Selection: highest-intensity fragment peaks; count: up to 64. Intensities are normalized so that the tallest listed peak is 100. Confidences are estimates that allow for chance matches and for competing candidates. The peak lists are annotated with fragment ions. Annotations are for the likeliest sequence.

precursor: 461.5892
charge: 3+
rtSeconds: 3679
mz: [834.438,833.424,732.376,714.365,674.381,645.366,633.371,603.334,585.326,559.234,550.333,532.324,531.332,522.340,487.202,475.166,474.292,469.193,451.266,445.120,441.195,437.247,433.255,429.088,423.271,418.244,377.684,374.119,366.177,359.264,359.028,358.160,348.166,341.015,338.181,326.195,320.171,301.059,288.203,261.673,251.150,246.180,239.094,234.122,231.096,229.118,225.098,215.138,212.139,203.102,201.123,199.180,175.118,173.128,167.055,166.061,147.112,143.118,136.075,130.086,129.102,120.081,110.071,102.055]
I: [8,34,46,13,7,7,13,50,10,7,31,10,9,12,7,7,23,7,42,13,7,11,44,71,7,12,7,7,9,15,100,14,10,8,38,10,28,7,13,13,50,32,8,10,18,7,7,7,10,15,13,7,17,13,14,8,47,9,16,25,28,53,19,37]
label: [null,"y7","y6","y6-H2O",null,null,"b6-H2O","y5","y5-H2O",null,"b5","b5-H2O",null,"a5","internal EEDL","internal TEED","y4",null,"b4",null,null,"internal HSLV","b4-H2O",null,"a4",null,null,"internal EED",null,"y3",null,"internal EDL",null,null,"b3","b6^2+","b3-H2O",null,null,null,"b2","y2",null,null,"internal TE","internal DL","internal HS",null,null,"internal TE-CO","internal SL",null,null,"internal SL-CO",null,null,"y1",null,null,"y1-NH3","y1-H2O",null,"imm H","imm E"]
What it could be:
1. LHSLVTEEDLVK 99%
Chemical formula: C61H103N15O21
Monoisotopic mass: 1381.7453 Da
Precursor mass error: +0.3 ppm
Bonds covered: 10 of 11
Measured neutral mass: 1381.746 Da

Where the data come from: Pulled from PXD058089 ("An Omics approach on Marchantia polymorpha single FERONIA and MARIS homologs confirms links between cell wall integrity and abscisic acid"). Species of origin: Marchantia polymorpha. Recorded for this sample: run type: fraction series; material: thallus with rhizoids; pooled conditions: Tak-1, Tak-2, Mpfer-1, Mpmri-1; extract: strong cation exchange fractionation; fraction: SCX fraction 7. For digestion, trypsin was used. Spectra were recorded on Q Exactive Plus using HCD fragmentation.